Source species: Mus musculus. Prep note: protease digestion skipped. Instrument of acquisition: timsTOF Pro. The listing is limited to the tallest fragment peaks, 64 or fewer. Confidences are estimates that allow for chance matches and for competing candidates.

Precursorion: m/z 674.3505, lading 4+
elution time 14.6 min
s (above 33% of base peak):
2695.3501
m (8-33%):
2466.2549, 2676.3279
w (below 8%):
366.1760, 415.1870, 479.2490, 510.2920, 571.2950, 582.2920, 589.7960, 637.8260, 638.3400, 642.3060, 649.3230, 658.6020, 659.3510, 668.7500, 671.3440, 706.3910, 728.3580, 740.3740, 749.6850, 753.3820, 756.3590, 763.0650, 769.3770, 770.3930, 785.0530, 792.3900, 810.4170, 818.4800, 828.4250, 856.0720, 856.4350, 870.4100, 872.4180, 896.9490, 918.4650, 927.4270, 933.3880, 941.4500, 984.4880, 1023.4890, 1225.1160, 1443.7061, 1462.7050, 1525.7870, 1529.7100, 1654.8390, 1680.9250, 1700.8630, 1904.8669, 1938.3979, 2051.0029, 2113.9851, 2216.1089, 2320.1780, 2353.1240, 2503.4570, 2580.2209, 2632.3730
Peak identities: 2466.25 y21 | 2216.11 y19 | 2353.12 y20 | 856.44 y15(2+) | 1225.12 y21-NH3(2+) | 642.31 b11(2+) | 1525.79 y13 | 756.36 b6 | 870.41 b7 | 785.05 y20(3+) | 749.69 b19(3+) | 479.25 b4 | 706.39 y12(2+) | 1654.84 y14 | 792.39 b20(3+) | 571.30 y15(3+) | 1023.49 b9-NH3
Proposed sequence: IDLHNYNLGENHHLRVSFSKSTI, 90%
Modifications: none
Calculated mass: 2693.3674 Da
Cleavages seen: 11 of 22
Neutral mass: 2693.373 Da
Order not fixed by the main ion series: I1-D2, N5-Y6, H12-S19, S21-I23